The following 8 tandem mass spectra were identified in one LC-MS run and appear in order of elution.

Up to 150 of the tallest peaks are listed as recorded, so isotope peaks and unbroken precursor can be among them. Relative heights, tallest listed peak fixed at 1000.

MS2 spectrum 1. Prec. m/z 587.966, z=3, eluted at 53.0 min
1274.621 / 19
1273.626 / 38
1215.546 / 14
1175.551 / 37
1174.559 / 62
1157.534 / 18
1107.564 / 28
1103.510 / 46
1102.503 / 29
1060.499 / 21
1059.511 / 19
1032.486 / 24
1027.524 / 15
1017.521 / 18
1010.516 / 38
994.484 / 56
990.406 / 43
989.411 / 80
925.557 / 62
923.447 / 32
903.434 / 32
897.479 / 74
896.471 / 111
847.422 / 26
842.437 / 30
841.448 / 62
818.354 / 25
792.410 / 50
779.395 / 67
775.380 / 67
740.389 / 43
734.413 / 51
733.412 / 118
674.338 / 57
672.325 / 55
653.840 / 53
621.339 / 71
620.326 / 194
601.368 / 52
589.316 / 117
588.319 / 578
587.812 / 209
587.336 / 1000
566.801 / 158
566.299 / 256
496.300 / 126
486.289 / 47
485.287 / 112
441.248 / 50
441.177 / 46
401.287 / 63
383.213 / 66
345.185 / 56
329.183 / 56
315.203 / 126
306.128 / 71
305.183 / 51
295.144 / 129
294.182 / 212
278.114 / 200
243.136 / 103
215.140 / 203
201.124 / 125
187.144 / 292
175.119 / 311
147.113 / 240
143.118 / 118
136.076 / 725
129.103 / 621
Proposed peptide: TLKEDSTQEAAVLNGVS, very high
Bonds covered: 9 of 16; Precursor neutral mass: 1760.876 Da
Explained peaks: a(2) 187.144; b(2) 215.140; b(6) 674.338; b(7) 775.380; b(15)^2 779.395; y(9)-H2O 841.448; y(9)-NH3 842.437; b(8) 903.434; b(9) 1032.486; b(10) 1103.510; b(11)-NH3 1157.534; b(11) 1174.559; b(12) 1273.626; b(12) M+1 1274.621

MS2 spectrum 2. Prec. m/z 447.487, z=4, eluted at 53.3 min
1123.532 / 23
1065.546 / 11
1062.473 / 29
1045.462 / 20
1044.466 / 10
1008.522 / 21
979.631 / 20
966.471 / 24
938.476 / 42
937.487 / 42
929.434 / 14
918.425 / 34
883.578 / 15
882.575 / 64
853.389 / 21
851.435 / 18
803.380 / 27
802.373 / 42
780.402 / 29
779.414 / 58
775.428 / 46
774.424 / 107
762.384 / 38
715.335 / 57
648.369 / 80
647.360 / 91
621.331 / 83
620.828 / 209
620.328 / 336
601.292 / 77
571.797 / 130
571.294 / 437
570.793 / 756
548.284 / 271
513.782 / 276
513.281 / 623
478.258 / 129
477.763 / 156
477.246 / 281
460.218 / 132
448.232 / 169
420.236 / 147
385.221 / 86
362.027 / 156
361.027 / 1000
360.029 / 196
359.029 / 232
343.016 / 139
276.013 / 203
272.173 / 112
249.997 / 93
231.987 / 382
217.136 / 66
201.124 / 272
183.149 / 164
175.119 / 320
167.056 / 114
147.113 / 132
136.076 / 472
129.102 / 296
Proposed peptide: KANYAVDAYFREALR, high
Bonds covered: 6 of 14; Precursor neutral mass: 1785.919 Da
Explained peaks: imm Y 136.076; y(1) 175.119; b(4)-NH3 460.218; b(4) 477.246; y(7)^2 477.763; y(8)^2 513.281; y(8)^2 M+1 513.782; b(5) 548.284; y(9)^2 570.793; y(9)^2 M+1 571.294; y(9)^2 M+2 571.797; y(10)^2 620.328; y(10)^2 M+1 620.828; y(10)^2 M+2 621.331; b(7) 762.384; y(6)-NH3 774.424; y(6)-NH3 M+1 775.428; y(7)-NH3 937.487; y(8)-NH3 1008.522

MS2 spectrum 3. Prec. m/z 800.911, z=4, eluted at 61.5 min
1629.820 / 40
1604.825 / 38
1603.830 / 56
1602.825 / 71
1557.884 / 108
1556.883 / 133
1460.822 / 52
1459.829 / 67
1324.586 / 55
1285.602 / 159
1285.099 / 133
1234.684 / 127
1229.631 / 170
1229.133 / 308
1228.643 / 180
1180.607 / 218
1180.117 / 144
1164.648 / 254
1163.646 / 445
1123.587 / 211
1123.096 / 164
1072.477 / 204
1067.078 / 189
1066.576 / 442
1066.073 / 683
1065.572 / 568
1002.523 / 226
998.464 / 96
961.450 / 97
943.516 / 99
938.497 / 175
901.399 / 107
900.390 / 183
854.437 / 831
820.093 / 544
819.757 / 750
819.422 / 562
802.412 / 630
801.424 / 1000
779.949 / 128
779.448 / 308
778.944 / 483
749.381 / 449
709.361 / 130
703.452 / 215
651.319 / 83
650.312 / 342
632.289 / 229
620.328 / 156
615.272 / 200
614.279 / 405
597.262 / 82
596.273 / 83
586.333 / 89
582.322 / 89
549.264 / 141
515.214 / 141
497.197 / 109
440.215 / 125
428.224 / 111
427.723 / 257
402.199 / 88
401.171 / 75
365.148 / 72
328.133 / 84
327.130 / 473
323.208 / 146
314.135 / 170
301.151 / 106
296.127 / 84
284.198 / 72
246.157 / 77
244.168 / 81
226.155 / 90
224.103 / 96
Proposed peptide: ETTSNVLPNDPFNTNPPKAPLVPHSGSIEK, high
Bonds covered: 12 of 29; Precursor neutral mass: 3199.615 Da
Explained peaks: internal PK 226.155; internal SNV 301.151; b(3)-H2O 314.135; internal PPK 323.208; internal PND 327.130; internal PND M+1 328.133; b(4)-H2O 401.171; internal TSNV 402.199; y(8)^2 427.723; y(8)^2 M+1 428.224; internal LPND 440.215; b(5)-H2O 515.214; y(11)^2 582.322; b(6)-H2O 614.279; y(6) 620.328; b(6) 632.289; y(15)^2 778.944; y(15)^2 M+1 779.448; y(15)^2 M+2 779.949; y(23)^3 819.422; y(23)^3 M+1 819.757; y(23)^3 M+2 820.093; y(8) 854.437; y(18)^2 943.516; y(20)^2 1065.572; y(20)^2 M+1 1066.073; y(20)^2 M+2 1066.576; y(20)^2 M+3 1067.078; y(21)^2 1123.096; y(21)^2 M+1 1123.587; y(11) 1163.646; y(11) M+1 1164.648; y(22)^2 1180.117; y(23)^2 1228.643; y(12) 1234.684; y(14) 1459.829; y(14) M+1 1460.822; y(15) 1556.883; y(15) M+1 1557.884

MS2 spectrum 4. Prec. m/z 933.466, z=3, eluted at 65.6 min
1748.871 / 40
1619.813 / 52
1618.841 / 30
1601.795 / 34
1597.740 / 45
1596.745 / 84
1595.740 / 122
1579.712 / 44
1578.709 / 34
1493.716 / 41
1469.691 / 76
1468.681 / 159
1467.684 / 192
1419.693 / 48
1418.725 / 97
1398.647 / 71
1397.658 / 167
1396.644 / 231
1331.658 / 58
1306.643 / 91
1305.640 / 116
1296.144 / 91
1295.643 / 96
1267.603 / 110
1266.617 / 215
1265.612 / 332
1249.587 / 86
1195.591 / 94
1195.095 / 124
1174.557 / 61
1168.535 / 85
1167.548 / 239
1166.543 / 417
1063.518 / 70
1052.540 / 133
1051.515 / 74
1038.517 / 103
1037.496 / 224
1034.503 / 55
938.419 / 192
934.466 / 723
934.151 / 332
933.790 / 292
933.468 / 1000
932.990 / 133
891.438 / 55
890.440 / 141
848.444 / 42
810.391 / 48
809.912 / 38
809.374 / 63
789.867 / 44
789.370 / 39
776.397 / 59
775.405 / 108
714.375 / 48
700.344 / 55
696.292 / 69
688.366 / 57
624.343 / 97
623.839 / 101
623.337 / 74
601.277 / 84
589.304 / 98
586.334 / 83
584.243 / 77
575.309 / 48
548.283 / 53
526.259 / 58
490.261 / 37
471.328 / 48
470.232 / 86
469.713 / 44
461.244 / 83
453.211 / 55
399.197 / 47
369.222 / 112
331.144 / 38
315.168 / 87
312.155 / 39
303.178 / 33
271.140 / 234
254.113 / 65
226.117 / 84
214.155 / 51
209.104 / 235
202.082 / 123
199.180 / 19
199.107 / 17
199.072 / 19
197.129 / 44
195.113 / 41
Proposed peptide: HAASDVDLEIESLLNQQSTKEQQSK, very high
Bonds covered: 11 of 24; Precursor neutral mass: 2797.376 Da
Explained peaks: b(2) 209.104; b(9)^2 469.713; y(4) 490.261; b(10)^2 526.259; b(7) 696.292; b(8) 809.374; y(14)^2 809.912; y(7) 848.444; prec^3 933.468; b(9) 938.419; b(10) 1051.515; y(9) 1063.518; y(10)-NH3 1174.557; b(12)-H2O 1249.587; y(23)^2 1295.643; y(23)^2 M+1 1296.144; y(11) 1305.640; y(11) M+1 1306.643; y(12) 1418.725; y(14)-NH3 1601.795; y(14) 1618.841

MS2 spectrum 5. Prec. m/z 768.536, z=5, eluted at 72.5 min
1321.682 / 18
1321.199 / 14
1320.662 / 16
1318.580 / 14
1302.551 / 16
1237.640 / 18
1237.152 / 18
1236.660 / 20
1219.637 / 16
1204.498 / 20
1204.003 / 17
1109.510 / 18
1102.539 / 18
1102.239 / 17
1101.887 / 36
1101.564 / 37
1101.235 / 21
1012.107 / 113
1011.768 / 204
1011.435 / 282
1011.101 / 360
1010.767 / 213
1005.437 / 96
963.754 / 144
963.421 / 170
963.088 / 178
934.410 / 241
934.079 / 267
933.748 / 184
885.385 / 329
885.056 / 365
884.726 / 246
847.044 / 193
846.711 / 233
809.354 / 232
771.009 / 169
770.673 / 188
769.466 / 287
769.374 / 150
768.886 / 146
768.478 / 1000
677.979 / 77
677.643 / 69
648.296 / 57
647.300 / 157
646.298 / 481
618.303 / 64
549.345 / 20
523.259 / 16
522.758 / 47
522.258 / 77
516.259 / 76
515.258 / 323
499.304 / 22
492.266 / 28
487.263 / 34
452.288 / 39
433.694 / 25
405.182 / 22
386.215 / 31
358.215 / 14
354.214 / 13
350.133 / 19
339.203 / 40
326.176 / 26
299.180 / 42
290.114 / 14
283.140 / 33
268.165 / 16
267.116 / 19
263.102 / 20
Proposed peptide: RSAAEMYGSSFDLDYDFQRDYYDRMYSYPAR, high
Bonds covered: 10 of 30; Precursor neutral mass: 3837.644 Da
Explained peaks: internal FD 263.102; y(3)-NH3 326.176; internal SFD 350.133; b(4) 386.215; b(7)^2 405.182; b(8)^2 433.694; a(5) 487.263; b(5) 515.258; b(5) M+1 516.259; y(8)^2 522.258; y(8)^2 M+1 522.758; y(8)^2 M+2 523.259; a(6) 618.303; b(6) 646.298; b(6) M+1 647.300; y(15)^3 677.643; y(15)^3 M+1 677.979; b(7) 809.354; y(20)^3 884.726; y(20)^3 M+1 885.056; y(20)^3 M+2 885.385; y(21)^3 933.748; y(21)^3 M+1 934.079; y(21)^3 M+2 934.410; y(24)^3 1010.767; y(24)^3 M+1 1011.101; y(24)^3 M+2 1011.435; y(24)^3 M+3 1011.768; y(18)-NH3^2 1204.003; y(18)-NH3^2 M+1 1204.498; b(12) 1302.551

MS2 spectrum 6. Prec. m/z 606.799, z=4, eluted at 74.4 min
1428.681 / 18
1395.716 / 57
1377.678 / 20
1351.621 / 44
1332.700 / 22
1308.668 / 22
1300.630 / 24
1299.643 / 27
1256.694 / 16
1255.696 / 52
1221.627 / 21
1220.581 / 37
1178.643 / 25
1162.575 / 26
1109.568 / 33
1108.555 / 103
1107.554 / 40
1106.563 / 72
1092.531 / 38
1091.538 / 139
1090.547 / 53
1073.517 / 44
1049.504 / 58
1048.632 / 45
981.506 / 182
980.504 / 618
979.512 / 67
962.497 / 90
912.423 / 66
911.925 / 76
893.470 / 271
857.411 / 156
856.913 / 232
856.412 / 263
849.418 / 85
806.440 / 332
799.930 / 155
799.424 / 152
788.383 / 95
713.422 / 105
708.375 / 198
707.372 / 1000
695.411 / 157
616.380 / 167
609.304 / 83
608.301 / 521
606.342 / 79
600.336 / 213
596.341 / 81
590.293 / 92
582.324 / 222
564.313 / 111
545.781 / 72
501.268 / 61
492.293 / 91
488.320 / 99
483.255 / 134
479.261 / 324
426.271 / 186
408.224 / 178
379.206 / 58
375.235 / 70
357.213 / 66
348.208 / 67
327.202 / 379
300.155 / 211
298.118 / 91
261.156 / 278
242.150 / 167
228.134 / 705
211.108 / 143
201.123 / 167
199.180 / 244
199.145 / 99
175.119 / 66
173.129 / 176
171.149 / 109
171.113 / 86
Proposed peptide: ADLVWQPWEHLESSWEKQR, high
Bonds covered: 7 of 18; Precursor neutral mass: 2423.167 Da
Explained peaks: y(1) 175.119; b(3) 300.155; y(13)^2 856.412; y(13)^2 M+1 856.913; y(13)^2 M+2 857.411; y(14)-NH3^2 911.925; y(14)-NH3^2 M+1 912.423; y(8) 1049.504; y(9) 1162.575; y(10) 1299.643; y(11) 1428.681
Probably mixed in: VQVVSSLQSSVVEAFNK (3+, m/z 607.66): b(2) 228.134; y(2) 261.156; b(3) 327.202; y(3) 408.224; b(4) 426.271; y(4) 479.261; b(6) 600.336; y(5) 608.301; y(6) 707.372; b(7) 713.422; y(7) 806.440; y(8) 893.470; y(9) 980.504; y(10) 1108.555; y(13) 1395.716

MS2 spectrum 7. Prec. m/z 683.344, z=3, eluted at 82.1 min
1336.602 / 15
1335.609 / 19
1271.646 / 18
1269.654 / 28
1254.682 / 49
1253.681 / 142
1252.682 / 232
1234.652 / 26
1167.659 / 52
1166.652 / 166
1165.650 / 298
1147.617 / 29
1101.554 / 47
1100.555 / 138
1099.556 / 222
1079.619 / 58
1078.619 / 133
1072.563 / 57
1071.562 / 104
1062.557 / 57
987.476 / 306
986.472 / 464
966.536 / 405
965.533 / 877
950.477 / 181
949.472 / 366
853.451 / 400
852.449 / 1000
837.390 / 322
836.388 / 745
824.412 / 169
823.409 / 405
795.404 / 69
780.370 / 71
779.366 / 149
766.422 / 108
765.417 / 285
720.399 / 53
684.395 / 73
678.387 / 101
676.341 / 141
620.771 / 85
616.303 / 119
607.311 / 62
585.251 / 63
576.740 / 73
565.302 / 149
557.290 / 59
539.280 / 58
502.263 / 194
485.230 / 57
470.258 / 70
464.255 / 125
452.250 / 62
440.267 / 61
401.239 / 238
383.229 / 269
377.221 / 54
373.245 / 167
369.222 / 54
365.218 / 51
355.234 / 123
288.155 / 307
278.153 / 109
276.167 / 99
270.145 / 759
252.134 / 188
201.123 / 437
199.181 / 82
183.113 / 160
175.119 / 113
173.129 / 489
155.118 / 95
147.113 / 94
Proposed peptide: ARVDSFFYILGYNPETR, very high
Bonds covered: 10 of 16; Precursor neutral mass: 2047.010 Da
Explained peaks: y(1) 175.119; y(2) 276.167; y(4)-NH3 485.230; y(4) 502.263; y(5) 616.303; b(6) 676.341; y(6) 779.366; y(6) M+1 780.370; b(7) 823.409; b(7) M+1 824.412; y(7) 836.388; y(7) M+1 837.390; y(8) 949.472; y(8) M+1 950.477; b(8) 986.472; b(8) M+1 987.476; y(9) 1062.557; a(9) 1071.562; a(9) M+1 1072.563; b(9) 1099.556; b(9) M+1 1100.555; b(9) M+2 1101.554; b(11) 1269.654
Probably mixed in: ISSILSSLTSVMK (2+, m/z 683.38): y(1) 147.113; b(2) 201.123; y(2) 278.153; b(3) 288.155; y(3) 377.221; b(4) 401.239; y(4) 464.255; y(5) 565.302; y(6) 678.387; y(7) 765.417; y(8) 852.449; y(9) 965.533; y(10) 1078.619; y(11) 1165.650; y(12) 1252.682

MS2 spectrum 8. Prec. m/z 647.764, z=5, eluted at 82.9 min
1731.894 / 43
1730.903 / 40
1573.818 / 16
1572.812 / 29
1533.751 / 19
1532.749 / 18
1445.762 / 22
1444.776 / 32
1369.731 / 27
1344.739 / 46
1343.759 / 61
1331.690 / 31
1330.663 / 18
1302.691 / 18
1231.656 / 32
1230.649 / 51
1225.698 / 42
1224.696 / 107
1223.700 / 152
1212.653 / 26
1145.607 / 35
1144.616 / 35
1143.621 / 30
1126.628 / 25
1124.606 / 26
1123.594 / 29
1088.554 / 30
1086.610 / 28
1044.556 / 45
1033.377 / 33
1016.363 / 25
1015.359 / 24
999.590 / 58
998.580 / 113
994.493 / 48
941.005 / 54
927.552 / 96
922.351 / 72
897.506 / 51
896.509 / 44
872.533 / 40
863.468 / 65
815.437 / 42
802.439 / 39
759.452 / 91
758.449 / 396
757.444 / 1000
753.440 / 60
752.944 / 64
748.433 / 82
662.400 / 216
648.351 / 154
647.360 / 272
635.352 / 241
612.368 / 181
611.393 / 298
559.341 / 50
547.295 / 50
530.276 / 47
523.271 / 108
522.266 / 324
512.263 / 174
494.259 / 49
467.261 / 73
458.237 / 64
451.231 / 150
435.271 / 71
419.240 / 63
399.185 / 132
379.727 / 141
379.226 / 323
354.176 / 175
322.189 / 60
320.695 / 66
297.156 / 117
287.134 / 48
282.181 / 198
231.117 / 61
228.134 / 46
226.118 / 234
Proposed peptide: ISVETISSLRGSITQGTPALPQAGIPTEALVK, high
Bonds covered: 14 of 31; Precursor neutral mass: 3233.784 Da
Explained peaks: internal PQ 226.118; b(3)-H2O 282.181; internal TQG 287.134; internal PQA 297.156; y(6)-NH3^2 322.189; internal PQAG 354.176; y(7)^2 379.226; y(7)^2 M+1 379.727; internal PTEA 399.185; internal PQAGI 467.261; b(5)-H2O 512.263; b(5) 530.276; y(5) 559.341; y(15)^2 752.944; y(15)^2 M+1 753.440; y(7) 757.444; y(7) M+1 758.449; y(7) M+2 759.452; b(16)^2 815.437; y(9) 927.552; b(19)-H2O^2 941.005; y(10) 998.580; y(10) M+1 999.590; b(10) 1086.610; y(11) 1126.628; b(11) 1143.621; y(23)-NH3^2 1144.616; b(23)-H2O^2 1145.607; b(12)-H2O 1212.653; y(12) 1223.700; y(12) M+1 1224.696; y(12) M+2 1225.698; b(12) 1230.649; b(12) M+1 1231.656; b(13) 1343.759; y(27)-NH3^2 1344.739; b(14) 1444.776; b(17) 1730.903; b(17) M+1 1731.894

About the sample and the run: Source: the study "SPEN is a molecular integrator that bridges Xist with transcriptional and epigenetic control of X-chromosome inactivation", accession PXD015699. Species: Mus musculus. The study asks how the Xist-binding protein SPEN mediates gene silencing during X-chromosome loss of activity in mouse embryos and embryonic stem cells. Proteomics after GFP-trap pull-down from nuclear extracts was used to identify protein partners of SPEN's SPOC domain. Recorded for this sample: material: nuclear extract; extract: GFP-trap immunoprecipitate. Digested with trypsin. Fragmentation by HCD; spectra measured on Q Exactive HF-X.